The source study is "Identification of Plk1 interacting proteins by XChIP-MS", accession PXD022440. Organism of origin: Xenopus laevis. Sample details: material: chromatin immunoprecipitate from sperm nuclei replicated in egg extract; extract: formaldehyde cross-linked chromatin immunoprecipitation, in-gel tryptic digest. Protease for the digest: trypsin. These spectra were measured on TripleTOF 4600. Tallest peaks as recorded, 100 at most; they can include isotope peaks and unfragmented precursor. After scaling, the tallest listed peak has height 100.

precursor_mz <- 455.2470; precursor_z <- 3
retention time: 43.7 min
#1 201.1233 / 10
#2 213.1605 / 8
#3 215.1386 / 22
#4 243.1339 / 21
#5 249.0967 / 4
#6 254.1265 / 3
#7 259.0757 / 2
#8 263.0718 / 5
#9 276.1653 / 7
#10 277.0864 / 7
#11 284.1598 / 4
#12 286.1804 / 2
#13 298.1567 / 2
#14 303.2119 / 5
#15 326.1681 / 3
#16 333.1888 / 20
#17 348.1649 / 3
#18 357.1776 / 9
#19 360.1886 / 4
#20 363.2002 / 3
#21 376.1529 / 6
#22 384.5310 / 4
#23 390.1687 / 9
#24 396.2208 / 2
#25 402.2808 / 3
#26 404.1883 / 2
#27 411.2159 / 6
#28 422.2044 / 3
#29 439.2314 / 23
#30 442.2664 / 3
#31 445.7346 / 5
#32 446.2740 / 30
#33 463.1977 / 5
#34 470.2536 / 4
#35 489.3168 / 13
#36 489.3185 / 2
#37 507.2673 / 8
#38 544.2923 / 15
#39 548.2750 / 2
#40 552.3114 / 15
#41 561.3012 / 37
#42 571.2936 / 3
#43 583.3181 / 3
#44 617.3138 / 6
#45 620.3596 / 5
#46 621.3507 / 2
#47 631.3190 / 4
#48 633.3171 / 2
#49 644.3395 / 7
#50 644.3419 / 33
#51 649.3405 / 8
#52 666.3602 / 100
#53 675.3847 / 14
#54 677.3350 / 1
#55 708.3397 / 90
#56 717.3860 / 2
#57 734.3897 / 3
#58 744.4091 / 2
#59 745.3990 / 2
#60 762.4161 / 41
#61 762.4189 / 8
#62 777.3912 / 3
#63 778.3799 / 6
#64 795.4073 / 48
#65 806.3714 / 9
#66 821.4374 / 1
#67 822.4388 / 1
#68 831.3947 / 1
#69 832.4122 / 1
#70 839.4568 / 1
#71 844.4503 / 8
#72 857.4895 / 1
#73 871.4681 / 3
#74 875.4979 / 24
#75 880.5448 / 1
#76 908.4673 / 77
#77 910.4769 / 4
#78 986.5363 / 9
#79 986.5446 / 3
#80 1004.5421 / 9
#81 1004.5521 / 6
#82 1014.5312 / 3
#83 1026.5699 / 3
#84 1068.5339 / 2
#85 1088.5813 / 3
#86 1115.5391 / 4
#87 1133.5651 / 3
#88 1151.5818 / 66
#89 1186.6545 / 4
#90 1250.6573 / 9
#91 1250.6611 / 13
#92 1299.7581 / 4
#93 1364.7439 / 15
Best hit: LVM(ox)ELSGESVKR (confidence 0.99)
Molecular formula: C57H102N16O20S; Monoisotopic mass: 1362.7177 Da; Backbone bonds with an ion: 9 of 11; Measured neutral mass: 1362.719 Da; Residues the ladder does not order: G7-E8, K11-R12
Marked peaks:
213.1605: b(2)+
303.2119: y(2)+
376.1529: int VM(ox)E
384.5310: y(10)+++
390.1687: int M(ox)EL
402.2808: y(3)+
489.3168: y(4)+
617.3138: y(11)-NH3++
675.3847: y(6)+
744.4091: y(7)-H2O+
745.3990: y(7)-NH3+
762.4161: y(7)+
857.4895: y(8)-H2O+
875.4979: y(8)+
986.5363: y(9)-H2O+
1004.5421: y(9)+
1133.5651: y(10)-H2O+
1151.5818: y(10)+
1186.6545: y(11)-CH4SO+
1250.6573: y(11)+